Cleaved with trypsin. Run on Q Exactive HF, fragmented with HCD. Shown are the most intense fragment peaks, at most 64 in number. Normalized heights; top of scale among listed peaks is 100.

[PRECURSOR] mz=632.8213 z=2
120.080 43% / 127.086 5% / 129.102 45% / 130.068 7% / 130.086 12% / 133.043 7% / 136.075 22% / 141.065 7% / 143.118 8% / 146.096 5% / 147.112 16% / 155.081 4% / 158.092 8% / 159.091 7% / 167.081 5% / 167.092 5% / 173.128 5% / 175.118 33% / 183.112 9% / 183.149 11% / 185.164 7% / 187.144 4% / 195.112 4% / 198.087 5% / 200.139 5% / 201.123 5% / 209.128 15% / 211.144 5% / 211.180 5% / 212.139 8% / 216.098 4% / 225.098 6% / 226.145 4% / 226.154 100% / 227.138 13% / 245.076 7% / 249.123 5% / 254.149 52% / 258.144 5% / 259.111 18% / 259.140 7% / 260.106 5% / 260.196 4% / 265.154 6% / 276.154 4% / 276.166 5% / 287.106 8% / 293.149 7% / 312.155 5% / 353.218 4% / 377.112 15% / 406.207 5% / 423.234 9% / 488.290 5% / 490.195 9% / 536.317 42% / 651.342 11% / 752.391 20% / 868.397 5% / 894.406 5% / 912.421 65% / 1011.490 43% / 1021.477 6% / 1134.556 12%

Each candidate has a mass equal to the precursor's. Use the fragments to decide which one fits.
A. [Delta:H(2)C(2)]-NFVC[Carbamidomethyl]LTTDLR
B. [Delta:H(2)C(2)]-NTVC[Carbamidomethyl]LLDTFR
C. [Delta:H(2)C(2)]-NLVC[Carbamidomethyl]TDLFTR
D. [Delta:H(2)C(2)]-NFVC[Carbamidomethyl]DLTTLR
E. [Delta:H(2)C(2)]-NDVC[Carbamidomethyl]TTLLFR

C.

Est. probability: 0.90
Marked peaks: 175.12 = y1, 276.17 = y2, 423.23 = y3, 536.32 = y4, 651.34 = y5, 752.39 = y6, 912.42 = y7, 1011.49 = y8, 141.07 = b1, 254.15 = b2, 353.22 = b3, 158.09 = y1-NH3, 259.14 = y2-NH3, 406.21 = y3-NH3, 894.41 = y7-H2O, 226.15 = a2, 249.12 = internal FT, 260.11 = internal VC[Carbamidomethyl], 377.11 = internal C[Carbamidomethyl]TD, 490.20 = internal C[Carbamidomethyl]TDL, 120.08 = Imm-F, 133.04 = Imm-C(cam)